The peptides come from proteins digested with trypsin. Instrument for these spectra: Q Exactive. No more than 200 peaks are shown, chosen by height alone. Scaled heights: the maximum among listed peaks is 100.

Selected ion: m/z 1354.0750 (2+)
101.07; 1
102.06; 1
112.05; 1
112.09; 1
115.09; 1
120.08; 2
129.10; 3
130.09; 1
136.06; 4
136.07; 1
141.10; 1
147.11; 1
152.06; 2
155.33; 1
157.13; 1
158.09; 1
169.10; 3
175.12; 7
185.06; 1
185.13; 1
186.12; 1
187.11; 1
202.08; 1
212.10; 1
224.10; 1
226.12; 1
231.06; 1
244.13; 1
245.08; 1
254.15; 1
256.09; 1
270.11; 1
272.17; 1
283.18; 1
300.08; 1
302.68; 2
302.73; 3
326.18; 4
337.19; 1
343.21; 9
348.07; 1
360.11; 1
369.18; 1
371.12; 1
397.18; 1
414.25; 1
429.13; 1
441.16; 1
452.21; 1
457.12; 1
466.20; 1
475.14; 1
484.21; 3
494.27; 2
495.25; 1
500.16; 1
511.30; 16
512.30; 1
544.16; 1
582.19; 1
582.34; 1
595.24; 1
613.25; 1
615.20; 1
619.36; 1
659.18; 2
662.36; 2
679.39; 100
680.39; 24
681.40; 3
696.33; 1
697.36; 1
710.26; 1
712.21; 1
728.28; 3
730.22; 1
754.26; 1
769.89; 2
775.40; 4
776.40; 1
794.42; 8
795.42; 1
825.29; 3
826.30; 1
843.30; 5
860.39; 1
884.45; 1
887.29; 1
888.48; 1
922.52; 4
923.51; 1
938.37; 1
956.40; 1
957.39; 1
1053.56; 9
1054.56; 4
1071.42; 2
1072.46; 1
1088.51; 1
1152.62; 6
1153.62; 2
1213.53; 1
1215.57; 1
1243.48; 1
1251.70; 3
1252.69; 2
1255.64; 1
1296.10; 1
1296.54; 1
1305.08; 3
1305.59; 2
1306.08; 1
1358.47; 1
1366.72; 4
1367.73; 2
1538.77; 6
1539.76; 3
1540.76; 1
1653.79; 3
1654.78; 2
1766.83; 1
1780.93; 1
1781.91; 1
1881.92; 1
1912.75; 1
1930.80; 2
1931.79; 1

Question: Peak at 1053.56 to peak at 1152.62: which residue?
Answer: The gap comes to 99.06. The residue that fits is valine (V), residue mass 99.07.

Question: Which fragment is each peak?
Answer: y1 = 175.12; y3 = 343.21; y4 = 414.25; y5 = 511.30; y6 = 582.34; y7 = 679.39; y8 = 794.42; y9 = 922.52; y10 = 1053.56; y11 = 1152.62; y12 = 1251.70; y13 = 1366.72; y15 = 1538.77; y15(2+) = 769.89; y16 = 1653.79; y18 = 1881.92; b2 = 185.13; b5 = 582.19; b17(2+) = 957.39; y1-17 = 158.09; y3-17 = 326.18; y5-17 = 494.27; y7-17 = 662.36; b3-98 = 254.15; b4-98 = 369.18; b5-98 = 484.21; b6-98 = 613.25; b7-98 = 728.28; b8-98 = 843.30; b9-98 = 956.40; b10-98 = 1071.42; b12-98 = 1243.48; b13-98 = 1358.47; b18-98 = 1930.80; a2 = 157.13; precursor-98(2+) = 1305.08; int(PA-28) = 141.10; int(PA) = 169.10; int(DD) = 231.06; int(KD) = 244.13; int(DE) = 245.08; int(PAPA) = 337.19; int(DDE) = 360.11; immonium E = 102.06; immonium R-17 = 112.09; y5 isotope = 512.30; y7 isotope = 680.39; y7 2nd isotope = 681.40; y8 isotope = 795.42; y10 isotope = 1054.56; y11 isotope = 1153.62; precursor-98(2+) isotope = 1305.59; precursor-98(2+) 2nd isotope = 1306.08; y15 isotope = 1539.76; y15 2nd isotope = 1540.76; b18-98 isotope = 1931.79

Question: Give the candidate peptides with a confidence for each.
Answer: LAS[+79.9663]DDEDDLDGDDVVMKDPAPAPAR
Certainty: 99%
Close rivals: -

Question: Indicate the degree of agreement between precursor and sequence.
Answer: Theoretical m/z 1354.0757; mass error -0.5 ppm.

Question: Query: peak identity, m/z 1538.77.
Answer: The annotation at m/z 1538.77 is y15, which stands for the last 15 residues (GDDVVMKDPAPAPAR), charge 1+.

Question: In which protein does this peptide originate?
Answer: DNA topoisomerase 2 (NCU06338, V5IMJ3), residues 1917 to 1941.

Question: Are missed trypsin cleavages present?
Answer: Cleavage was missed after K17, for a total of 1.